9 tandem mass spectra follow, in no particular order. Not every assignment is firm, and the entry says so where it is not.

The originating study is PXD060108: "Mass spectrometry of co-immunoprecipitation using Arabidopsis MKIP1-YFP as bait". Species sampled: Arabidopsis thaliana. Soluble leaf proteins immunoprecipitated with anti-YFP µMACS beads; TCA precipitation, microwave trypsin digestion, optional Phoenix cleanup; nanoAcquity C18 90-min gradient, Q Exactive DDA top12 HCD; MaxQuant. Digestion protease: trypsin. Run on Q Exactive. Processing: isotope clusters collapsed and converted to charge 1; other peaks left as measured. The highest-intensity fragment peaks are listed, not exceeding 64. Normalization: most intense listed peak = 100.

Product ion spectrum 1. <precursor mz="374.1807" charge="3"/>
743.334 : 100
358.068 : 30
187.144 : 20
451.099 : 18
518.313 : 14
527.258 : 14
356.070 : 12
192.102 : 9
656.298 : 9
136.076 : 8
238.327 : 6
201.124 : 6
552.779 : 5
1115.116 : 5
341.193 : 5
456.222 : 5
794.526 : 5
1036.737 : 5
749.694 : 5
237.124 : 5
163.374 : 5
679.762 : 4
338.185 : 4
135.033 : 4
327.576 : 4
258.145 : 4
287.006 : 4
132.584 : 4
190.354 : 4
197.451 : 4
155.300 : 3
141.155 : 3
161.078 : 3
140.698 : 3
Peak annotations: {"y3": 341.193, "y4": 456.222, "y5": 527.258, "y6": 656.298, "y7": 743.334, "a2": 237.124, "IS internal": 201.124, "Y immonium": 136.076}
Top hit: YTISEADGHK [0.99]
Mods: none
Theoretical neutral mass: 1119.5197 Da
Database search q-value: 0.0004
Neutral mass: 1119.520 Da

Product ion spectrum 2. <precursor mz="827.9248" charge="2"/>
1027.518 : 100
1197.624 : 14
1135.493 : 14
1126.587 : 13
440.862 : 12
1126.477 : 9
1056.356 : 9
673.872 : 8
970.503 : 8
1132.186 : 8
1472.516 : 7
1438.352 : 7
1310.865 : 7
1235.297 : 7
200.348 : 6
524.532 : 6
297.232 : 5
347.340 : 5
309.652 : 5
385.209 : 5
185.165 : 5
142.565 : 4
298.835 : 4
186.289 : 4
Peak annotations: {"y9": 970.503, "y10": 1027.518, "y11": 1126.587, "y12": 1197.624}
Top hit: ISGAEAVGFFQGSGLSK [0.90]
Mods: none
Theoretical neutral mass: 1653.8362 Da
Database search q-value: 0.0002
Neutral mass: 1653.835 Da

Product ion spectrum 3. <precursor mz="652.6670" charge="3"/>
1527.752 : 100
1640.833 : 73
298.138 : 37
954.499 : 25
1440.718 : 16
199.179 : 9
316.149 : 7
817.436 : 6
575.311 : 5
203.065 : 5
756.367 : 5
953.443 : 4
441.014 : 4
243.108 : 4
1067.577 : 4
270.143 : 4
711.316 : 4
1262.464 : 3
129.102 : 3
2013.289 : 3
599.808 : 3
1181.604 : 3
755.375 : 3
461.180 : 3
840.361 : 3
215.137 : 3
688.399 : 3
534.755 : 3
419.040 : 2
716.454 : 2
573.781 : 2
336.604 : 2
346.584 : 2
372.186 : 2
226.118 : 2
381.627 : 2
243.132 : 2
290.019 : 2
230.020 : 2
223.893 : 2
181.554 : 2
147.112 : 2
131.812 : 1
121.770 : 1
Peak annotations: {"y1": 147.112, "y5": 575.311, "y6": 688.399, "y7": 817.436, "y8": 954.499, "y9": 1067.577, "y10(2+)": 599.808, "y12": 1440.718, "y13": 1527.752, "y14": 1640.833, "b2": 203.065, "b3": 316.149, "y1-H2O": 129.102, "y3-NH3": 372.186, "y10-NH3": 1181.604, "y13-H2O(2+)": 755.375, "b3-H2O": 298.138, "EL-CO internal": 215.137, "NQ internal": 243.108, "EL internal": 243.132, "SNQM internal": 461.180}
Top hit: DSIISNQMIHELSVQNK [0.99]
Mods: none
Theoretical neutral mass: 1954.9782 Da
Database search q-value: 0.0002
Neutral mass: 1954.979 Da

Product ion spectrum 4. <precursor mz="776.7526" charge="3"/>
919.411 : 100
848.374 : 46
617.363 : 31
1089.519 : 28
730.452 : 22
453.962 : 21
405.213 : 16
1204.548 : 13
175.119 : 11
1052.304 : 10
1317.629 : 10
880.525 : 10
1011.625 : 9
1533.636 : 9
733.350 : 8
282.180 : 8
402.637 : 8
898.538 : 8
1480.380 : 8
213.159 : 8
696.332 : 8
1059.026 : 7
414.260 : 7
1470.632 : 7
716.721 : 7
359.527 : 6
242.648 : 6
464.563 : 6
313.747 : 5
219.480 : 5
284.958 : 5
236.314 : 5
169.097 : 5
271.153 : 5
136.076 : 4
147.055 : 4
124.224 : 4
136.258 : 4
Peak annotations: {"y1": 175.119, "y6": 733.350, "y7": 848.374, "y8": 919.411, "y10": 1089.519, "y11": 1204.548, "y12": 1317.629, "b3": 405.213, "b5": 617.363, "b6": 730.452, "b8": 898.538, "b9": 1011.625, "b8-H2O": 880.525, "PA internal": 169.097, "LV internal": 213.159, "LPA internal": 282.180, "Y immonium": 136.076}
Top hit: YLQLVLPAILDGLADENESVR [0.99]
Mods: none
Theoretical neutral mass: 2327.2373 Da
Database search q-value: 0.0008
Neutral mass: 2327.236 Da

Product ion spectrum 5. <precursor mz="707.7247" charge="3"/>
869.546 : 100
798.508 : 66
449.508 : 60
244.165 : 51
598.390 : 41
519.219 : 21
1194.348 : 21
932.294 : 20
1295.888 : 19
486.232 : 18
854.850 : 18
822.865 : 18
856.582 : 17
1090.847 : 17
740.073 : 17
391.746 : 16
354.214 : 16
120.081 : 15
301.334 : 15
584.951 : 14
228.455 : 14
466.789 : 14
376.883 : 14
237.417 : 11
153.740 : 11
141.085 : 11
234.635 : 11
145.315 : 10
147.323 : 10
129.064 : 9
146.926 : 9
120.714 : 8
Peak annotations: {"y2": 244.165, "y5": 598.390, "y7": 798.508, "y8": 869.546, "y3-H2O": 354.214, "b4-H2O": 486.232, "F immonium": 120.081}
Top hit: ENFLISSAGYAVASLLLQPK [0.60]
Neutral mass: 2120.152 Da

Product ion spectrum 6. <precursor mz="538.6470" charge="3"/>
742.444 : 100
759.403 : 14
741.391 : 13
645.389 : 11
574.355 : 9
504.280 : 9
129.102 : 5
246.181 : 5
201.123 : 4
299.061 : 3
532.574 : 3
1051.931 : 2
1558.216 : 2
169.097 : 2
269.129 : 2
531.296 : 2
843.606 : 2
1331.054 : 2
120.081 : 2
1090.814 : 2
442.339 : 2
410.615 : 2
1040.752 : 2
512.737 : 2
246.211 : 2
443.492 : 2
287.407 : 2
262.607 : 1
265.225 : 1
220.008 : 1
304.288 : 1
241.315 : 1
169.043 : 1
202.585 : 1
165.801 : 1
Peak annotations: {"y2": 246.181, "y5": 574.355, "y6": 645.389, "y7": 742.444, "b4": 504.280, "b7": 759.403, "y1-H2O": 129.102, "b7-H2O": 741.391, "a2": 201.123, "PA internal": 169.097, "F immonium": 120.081}
Top hit: DLKFPASIPASLQVK [0.90]
Mods: none
Theoretical neutral mass: 1612.9188 Da
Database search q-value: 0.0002
Neutral mass: 1612.919 Da

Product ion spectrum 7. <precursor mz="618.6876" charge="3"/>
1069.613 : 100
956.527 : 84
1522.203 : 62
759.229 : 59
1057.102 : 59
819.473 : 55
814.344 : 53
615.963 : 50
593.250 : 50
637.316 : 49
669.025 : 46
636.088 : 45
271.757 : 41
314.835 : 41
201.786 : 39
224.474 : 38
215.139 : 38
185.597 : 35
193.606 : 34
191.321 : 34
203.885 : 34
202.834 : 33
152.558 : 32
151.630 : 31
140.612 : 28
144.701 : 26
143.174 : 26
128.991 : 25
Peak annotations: {"y7": 819.473, "y8": 956.527, "y9": 1069.613, "a2": 215.139}
Top hit: IESATAVLLHSLAYLPR [0.60]
Neutral mass: 1853.041 Da

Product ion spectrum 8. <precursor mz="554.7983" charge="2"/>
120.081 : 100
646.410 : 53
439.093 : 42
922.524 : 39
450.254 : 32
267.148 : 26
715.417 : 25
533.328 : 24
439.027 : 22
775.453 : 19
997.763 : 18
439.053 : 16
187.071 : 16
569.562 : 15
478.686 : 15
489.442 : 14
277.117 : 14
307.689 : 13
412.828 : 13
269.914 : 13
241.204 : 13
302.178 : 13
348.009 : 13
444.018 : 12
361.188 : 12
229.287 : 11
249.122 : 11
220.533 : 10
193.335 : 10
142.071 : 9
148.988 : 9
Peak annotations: {"y5": 533.328, "y6": 646.410, "y7": 775.453, "y8": 922.524, "b2": 187.071, "F immonium": 120.081}
Top hit: DAFELSSLVK [0.90]
Mods: none
Theoretical neutral mass: 1107.5812 Da
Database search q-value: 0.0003
Neutral mass: 1107.582 Da

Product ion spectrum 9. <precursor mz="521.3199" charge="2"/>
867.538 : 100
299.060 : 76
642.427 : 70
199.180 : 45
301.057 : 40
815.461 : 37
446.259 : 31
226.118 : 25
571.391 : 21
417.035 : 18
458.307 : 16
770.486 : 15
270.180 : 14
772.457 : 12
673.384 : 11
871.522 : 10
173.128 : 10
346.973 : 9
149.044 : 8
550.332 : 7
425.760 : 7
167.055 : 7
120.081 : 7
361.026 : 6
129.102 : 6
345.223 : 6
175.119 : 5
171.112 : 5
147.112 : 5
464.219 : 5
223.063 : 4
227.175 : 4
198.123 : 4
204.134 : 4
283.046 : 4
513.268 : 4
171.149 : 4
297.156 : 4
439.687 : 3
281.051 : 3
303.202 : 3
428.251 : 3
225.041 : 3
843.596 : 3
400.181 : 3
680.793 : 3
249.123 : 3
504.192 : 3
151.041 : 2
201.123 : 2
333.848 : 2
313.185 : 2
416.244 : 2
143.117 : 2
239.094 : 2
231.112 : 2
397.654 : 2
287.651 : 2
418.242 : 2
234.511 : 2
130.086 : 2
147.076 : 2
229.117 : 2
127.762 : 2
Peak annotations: {"y1": 147.112, "y4": 446.259, "y6": 673.384, "y7": 772.457, "y8": 871.522, "b2": 171.112, "b3": 270.180, "y1-H2O": 129.102, "y1-NH3": 130.086, "y4-H2O": 428.251, "a2": 143.117}
Top hit: GIVVNIPTTK [0.90]
Mods: none
Theoretical neutral mass: 1040.6230 Da
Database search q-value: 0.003
Neutral mass: 1040.625 Da